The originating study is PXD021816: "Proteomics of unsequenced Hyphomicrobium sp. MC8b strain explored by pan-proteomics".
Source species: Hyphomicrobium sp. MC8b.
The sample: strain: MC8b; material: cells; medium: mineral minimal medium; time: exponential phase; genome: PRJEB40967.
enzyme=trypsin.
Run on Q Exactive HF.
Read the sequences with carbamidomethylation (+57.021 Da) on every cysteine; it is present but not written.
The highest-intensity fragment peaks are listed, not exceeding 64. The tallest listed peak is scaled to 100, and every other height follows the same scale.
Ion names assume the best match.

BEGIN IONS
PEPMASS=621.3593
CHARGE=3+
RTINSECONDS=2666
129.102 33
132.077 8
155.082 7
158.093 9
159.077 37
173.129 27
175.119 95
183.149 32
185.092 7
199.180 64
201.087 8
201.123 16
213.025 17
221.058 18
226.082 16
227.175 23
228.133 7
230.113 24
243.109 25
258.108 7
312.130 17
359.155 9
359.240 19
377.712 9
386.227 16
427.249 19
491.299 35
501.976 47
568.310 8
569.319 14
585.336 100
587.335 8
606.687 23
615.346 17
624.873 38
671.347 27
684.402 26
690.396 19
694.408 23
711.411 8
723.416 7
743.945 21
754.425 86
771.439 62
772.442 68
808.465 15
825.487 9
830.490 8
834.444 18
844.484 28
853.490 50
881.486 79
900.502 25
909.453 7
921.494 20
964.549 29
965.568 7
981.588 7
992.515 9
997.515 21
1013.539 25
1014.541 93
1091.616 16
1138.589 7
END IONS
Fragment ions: 175.119 is y1, 754.425 is y6-NH3, 881.486 is b9, 771.439 is y6, 853.490 is a9, 624.873 is y11^2, 159.077 is b2, 491.299 is y8^2, 964.549 is y8-NH3, 844.484 is b16^2, 671.347 is b7, 230.113 is b3, 694.408 is y12-NH3^2, 743.945 is y13-NH3^2, 615.346 is precursor-H2O^3, 386.227 is y6^2, 1091.616 is b11, 808.465 is y14-NH3^2, 359.155 is b4, 377.712 is y6-NH3^2, 158.093 is y1-NH3, 201.087 is int. AE, 258.108 is int. GAE, 981.588 is y8, 155.082 is int. GP, 723.416 is b14^2
Plausible peptides:
  TGAEVRGPIPLPTRIER, probability 99%
Formula: C81H140N26O24
Calculated mass: 1861.0534 Da
Mass error: +1.4 ppm
Share of listed intensity explained: 45%
Backbone bonds with an ion: 9 of 16
Source protein: Small ribosomal subunit protein uS10 (rpsJ, A0A1I7NCV4)
Location: 32-48
Further peaks fit a co-eluting peptide: IINQSVPEALR (2+, m/z 620.36): 227.175 is b2, 359.240 is y3, 585.336 is y5, 684.402 is y6, 1013.539 is y9